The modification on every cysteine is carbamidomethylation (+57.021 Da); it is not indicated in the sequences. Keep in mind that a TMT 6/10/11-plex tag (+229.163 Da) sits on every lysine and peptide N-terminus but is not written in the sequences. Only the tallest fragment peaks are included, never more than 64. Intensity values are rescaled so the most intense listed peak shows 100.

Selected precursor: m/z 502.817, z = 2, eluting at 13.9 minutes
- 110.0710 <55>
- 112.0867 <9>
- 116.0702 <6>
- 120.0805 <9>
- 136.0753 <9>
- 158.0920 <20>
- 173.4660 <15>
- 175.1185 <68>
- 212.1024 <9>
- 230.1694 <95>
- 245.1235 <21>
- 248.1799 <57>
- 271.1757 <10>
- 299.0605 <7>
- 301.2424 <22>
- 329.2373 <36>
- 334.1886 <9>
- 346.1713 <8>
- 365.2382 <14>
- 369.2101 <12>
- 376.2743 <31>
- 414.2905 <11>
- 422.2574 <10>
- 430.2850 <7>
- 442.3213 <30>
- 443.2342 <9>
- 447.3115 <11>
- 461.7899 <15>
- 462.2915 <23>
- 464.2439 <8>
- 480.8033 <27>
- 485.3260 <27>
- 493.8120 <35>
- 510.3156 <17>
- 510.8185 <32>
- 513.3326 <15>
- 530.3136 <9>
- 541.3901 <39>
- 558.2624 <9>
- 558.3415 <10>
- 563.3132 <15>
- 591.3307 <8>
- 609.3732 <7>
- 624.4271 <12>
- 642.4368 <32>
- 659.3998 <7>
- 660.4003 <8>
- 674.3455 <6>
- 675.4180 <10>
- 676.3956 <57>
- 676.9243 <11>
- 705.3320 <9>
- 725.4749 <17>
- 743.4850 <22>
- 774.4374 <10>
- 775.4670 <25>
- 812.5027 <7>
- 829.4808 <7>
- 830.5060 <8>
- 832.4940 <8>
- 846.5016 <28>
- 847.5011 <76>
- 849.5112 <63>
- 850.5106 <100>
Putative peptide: VIVTTSR (prob. 90%); else VLVTTSR (prob. 5%)
I/L variants: identical fragment masses.
PTMs: only the fixed ones
Calculated mass: 1003.6229 Da
Bond coverage: 6 of 6
Observed mass: 1003.619 Da
Residues whose order the peaks leave open: none
Explained peaks, taking the likeliest candidate: Imm-R-NH3 112.0867 | y1-NH3 158.0920 | y1 175.1185 | tag ion 230.1694 | y2-NH3 245.1235 | a1 301.2424 | b1 329.2373 | y3-NH3 346.1713 | b2 442.3213 | y4 464.2439 | prec-H2O^2 493.8120 | b3 541.3901 | y5 563.3132 | b4-H2O 624.4271 | b4 642.4368 | y6 676.3956 | b5-H2O 725.4749 | b5 743.4850 | b6-H2O 812.5027

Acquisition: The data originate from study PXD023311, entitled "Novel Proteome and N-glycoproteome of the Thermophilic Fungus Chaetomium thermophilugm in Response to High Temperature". The sample originates from Thermochaetoides thermophila. The digesting enzyme was trypsin. The peptide ions were fragmented by HCD; the mass spectrometer was Q Exactive Plus.